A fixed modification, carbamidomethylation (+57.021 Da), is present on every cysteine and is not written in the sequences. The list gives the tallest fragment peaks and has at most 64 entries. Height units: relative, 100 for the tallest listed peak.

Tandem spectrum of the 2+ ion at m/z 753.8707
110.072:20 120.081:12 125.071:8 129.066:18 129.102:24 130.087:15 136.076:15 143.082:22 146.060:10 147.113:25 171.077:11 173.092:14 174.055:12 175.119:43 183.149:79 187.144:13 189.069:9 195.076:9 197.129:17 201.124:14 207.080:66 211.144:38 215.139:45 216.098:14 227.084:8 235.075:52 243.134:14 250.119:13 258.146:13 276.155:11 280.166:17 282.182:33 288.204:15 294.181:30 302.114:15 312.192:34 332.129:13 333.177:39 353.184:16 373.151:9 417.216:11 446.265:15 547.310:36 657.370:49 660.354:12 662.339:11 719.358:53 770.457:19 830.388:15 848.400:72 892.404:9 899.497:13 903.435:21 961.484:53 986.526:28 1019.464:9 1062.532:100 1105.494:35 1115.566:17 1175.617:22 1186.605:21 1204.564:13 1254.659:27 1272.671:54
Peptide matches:
* M[+15.9949]SPLTIEGDTLGEK, very high
Mods: oxidation on M1
Chemical formula: C63H107N15O25S
Precursor error: -1.0 ppm
Explained intensity: 63%
Neutral mass: 1505.727 Da
Stretches of unproven order: M1-S2
Peak labels:
- y1-H2O, 129.10
- y1-NH3, 130.09
- y1, 147.11
- b2-CH4SO, 171.08
- int. PL-CO, 183.15
- int. LT-CO, 187.14
- int. LT-H2O, 197.13
- a2, 207.08
- int. PL, 211.14
- int. LT, 215.14
- b2, 235.08
- int. IE, 243.13
- y2-H2O, 258.15
- y2, 276.16
- int. PLT-H2O, 294.18
- int. PLT, 312.19
- b3, 332.13
- y3, 333.18
- y4, 446.27
- y5, 547.31
- y6, 662.34
- y7, 719.36
- y8-H2O, 830.39
- y8, 848.40
- y9, 961.48
- y10, 1062.53
- y11, 1175.62
- y12-H2O, 1254.66
- y12, 1272.67

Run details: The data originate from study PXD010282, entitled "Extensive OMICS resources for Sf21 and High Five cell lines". Species in the dataset: Spodoptera frugiperda and Trichoplusia ni. Conditions of this sample: strain: Sf21; material: cells; extract: tryptic peptides, high pH reversed-phase prefractionated; method: MaxQuant Andromeda peak list, HCD FTMS. Proteins were cut into peptides with trypsin. Fragments with a clear isotope pattern were recalculated as singly charged ions.